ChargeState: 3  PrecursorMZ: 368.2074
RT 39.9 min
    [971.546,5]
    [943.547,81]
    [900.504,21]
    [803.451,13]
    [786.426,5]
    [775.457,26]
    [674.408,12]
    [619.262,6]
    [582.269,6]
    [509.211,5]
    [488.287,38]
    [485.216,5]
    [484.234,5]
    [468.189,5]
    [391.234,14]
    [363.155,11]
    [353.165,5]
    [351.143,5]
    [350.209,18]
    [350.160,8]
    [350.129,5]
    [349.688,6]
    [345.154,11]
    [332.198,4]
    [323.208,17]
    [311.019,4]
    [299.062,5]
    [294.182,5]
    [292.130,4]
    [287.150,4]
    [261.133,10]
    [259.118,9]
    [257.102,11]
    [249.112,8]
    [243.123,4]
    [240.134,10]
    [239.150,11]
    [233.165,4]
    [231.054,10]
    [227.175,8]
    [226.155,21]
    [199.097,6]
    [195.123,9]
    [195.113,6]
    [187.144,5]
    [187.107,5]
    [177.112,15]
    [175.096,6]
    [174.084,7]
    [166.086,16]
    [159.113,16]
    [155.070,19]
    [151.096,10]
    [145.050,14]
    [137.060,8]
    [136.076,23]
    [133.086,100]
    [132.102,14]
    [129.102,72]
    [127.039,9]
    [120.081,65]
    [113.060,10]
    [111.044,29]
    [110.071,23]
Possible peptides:
1. IQKMNPPKF [99%]
Formula: C51H83N13O12S
Theoretical neutral mass: 1101.6005 Da
Mass error: -0.1 ppm
Backbone bonds with an ion: 4 of 8
Residues whose order the peaks leave open: I1-N5
Fragment matches: 166.086 y1, 294.182 y2, 391.234 y3, 488.287 y4, 177.112 b3-NH3 2+, 120.081 immonium F

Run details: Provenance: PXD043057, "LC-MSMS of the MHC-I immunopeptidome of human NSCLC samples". The sample was taken from Homo sapiens. Experimental condition: material: lung tumor tissue; clinical group: non-small cell lung carcinoma; extract: MHC class I immunoprecipitation (W6/32), eluted peptides. Measurement was carried out with no protease digestion. Instrument used: orbitrap.